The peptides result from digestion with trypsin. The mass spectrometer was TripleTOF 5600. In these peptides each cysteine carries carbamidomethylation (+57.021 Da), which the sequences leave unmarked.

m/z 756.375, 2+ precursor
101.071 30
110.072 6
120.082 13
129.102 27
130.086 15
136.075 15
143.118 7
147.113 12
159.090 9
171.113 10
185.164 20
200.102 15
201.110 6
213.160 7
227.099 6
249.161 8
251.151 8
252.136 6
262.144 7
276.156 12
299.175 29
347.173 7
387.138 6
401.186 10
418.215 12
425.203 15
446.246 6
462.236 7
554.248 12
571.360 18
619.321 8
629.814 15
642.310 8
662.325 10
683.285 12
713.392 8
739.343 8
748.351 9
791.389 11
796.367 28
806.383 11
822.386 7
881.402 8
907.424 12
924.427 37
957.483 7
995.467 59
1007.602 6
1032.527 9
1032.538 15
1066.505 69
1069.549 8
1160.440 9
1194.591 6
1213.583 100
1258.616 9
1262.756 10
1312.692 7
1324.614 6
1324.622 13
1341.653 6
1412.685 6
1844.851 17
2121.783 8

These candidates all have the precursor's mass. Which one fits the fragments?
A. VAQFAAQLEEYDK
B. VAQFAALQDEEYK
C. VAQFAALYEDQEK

A

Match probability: 99%
Ions assigned: [(147.113, "y1+"), (262.144, "y2+"), (425.203, "y3+"), (554.248, "y4+"), (683.285, "y5+"), (796.367, "y6+"), (924.427, "y7+"), (995.467, "y8+"), (1066.505, "y9+"), (1213.583, "y10+"), (1341.653, "y11+"), (1412.685, "y12+"), (171.113, "b2+"), (299.175, "b3+"), (446.246, "b4+"), (129.102, "y1-H2O+"), (130.086, "y1-NH3+"), (1324.614, "y11-NH3+"), (662.325, "y11-H2O++"), (1069.549, "b10-H2O+"), (143.118, "a2+"), (200.102, "internal AQ"), (347.173, "internal AQF"), (101.071, "Q immonium"), (120.082, "F immonium"), (136.075, "Y immonium")]